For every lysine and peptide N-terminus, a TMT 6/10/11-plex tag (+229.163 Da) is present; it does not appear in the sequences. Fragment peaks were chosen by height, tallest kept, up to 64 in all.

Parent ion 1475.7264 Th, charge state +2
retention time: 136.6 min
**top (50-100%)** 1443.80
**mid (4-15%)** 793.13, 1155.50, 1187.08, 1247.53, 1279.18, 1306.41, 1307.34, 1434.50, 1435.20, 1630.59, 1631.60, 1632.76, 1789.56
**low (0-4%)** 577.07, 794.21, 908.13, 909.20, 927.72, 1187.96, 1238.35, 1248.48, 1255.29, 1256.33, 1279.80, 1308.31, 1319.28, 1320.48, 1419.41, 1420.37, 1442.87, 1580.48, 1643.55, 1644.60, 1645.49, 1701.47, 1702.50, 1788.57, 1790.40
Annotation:
  793.13 y6
  908.13 y7
  1306.41 y11
  1630.59 y14
  1788.57 y16
  1187.08 y22++
  1279.18 y24++
  577.07 b3
  1319.28 b11
  1643.55 b14
  794.21 y6 iso1
  1307.34 y11 iso1
Interpretation: YPSPPM[+15.9949]GSVSAPNLPTAEDNLEYVR as its M+1 isotope [70%]; else YPSPPM[+15.9949]GSVSAPN[+0.9840]LPTAEDNLEYVR [5%]; else YPSPPM[+15.9949]GSVSAPNLPTAEDN[+0.9840]LEYVR [5%]
The 1 Da shift has two readings: isotope or deamidation.
Protein match: Crk-like protein (CRKL, P46109); Residues: 105-129; Taxon: Homo sapiens; Measured neutral mass: 2949.438 Da (M+1 peak)

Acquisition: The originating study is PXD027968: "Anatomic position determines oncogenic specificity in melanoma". Species sampled: Homo sapiens. The study asks why CRKL amplification drives acral melanoma and identifies CRKL interaction partners by immunoprecipitation mass spectrometry. A melanoma cell line overexpressing V5-tagged CRKL was compared with one overexpressing untagged CRKL, with anti-V5 pull-downs in replicates combined into one TMT11-plex set. Recorded for this sample: strain: WM3918; material: melanoma cells; genotype: CRKL overexpression; extract: anti-V5 immunoprecipitation; multiplexed groups: V5-tagged CRKL bait (6 replicates) and untagged CRKL control (5 replicates). The proteins underwent trypsin digestion. MS instrument: Orbitrap Fusion Lumos | fragmentation: CID. Fragment masses are of low resolution, good to about 0.5 m/z.